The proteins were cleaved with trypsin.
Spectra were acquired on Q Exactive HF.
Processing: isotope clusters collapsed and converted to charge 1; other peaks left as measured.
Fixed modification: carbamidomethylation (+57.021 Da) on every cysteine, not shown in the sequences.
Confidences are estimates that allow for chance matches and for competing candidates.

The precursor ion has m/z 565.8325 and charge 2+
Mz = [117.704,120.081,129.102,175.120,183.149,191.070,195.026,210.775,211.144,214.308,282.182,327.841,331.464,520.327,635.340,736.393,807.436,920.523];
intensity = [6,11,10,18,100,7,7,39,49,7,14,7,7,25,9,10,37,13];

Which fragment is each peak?
a2 183.149; b2 211.144; y7 807.436; y4 520.327; y1 175.120; int PIA 282.182; y8 920.523; immonium F 120.081; y6 736.393

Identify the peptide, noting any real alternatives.
- LPIATN(+0.98)FVVR (firm, 98%)

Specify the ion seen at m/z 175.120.
The ion y1 accounts for m/z 175.120: the last residue (R), charge 1+.

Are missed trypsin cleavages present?
None present.